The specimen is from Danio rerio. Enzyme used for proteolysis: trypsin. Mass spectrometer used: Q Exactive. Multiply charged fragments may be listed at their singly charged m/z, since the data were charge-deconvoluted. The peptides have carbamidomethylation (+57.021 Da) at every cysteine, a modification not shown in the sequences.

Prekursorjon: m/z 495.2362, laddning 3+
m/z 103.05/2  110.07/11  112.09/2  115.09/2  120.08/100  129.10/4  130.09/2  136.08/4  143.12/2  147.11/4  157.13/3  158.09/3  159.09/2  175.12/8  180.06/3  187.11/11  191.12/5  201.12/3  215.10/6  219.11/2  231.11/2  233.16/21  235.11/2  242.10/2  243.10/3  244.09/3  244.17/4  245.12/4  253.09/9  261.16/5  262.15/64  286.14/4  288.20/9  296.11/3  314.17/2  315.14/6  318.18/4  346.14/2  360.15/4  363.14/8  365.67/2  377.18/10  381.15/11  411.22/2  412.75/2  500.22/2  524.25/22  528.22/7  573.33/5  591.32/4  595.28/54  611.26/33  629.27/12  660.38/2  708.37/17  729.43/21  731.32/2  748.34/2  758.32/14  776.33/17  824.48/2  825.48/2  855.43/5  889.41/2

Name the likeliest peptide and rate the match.
HDQFTFLAFDSR - 99%

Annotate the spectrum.
imm F = 120.08; y2 = 262.15; y5 = 595.28; b5-H2O = 611.26; y4 = 524.25; int(FL-CO) = 233.16; b6 = 776.33; y6 = 708.37; b6-H2O = 758.32; b5 = 629.27; imm H = 110.07; b3 = 381.15; y3 = 377.18; b2 = 253.09; y1 = 175.12; b3-H2O = 363.14; b4 = 528.22; b5²⁺ = 315.14; y7 = 855.43; int(FL) = 261.16; int(AF-CO) = 191.12; y2-NH3 = 245.12; y3-NH3 = 360.15; y1-NH3 = 158.09; int(DQ) = 244.09; a6 = 748.34; imm R-NH3 = 112.09; a4 = 500.22; int(AF) = 219.11

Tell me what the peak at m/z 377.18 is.
The identity of the m/z 377.18 peak is y3: the last 3 residues (DSR), charge 1+.

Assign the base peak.
The annotation at m/z 120.08 is imm F, which stands for the immonium ion of phenylalanine.

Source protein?
Chondroitin sulfate proteoglycan 4 isoform X1 (cspg4, A0AC58IX25), residues 977 to 988.